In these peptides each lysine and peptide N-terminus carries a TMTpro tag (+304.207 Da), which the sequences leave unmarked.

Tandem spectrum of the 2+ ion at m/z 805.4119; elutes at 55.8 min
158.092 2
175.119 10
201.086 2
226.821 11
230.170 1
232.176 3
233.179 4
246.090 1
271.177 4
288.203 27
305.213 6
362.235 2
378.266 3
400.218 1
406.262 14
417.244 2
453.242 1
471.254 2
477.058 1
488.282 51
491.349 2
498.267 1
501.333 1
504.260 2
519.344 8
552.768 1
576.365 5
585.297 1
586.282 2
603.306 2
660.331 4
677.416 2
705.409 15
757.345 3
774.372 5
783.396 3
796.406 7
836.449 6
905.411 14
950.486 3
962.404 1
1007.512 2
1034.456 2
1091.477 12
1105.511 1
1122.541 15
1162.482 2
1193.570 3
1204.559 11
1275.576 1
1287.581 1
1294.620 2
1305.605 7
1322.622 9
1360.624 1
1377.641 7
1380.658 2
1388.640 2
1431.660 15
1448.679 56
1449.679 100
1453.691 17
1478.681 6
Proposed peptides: {"TLGEMNGDAELR": "99%"}
Calculated monoisotopic mass: 1608.8102 Da | Share of listed intensity explained: 51% | Backbone bonds with an ion: 11 of 11 | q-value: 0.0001
Peaks accounted for:
  175.119 y1
  288.203 y2
  417.244 y3
  488.282 y4
  603.306 y5
  660.331 y6
  774.372 y7
  905.411 y8
  1034.456 y9
  1091.477 y10
  1204.559 y11
  406.262 b1
  519.344 b2
  576.365 b3
  705.409 b4
  836.449 b5
  950.486 b6
  1007.512 b7
  1122.541 b8
  1193.570 b9
  1322.622 b10
  158.092 y1-NH3
  271.177 y2-NH3
  400.218 y3-NH3
  471.254 y4-NH3
  585.297 y5-H2O
  586.282 y5-NH3
  757.345 y7-NH3
  501.333 b2-H2O
  1105.511 b8-NH3
  378.266 a1
  491.349 a2
  677.416 a4
  1294.620 a10
  796.406 precursor-H2O(2+)
  201.086 internal AE
  246.090 internal MN
  305.213 tag ion

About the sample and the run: Protease used: trypsin. What were the spectra measured on? Orbitrap Fusion Lumos.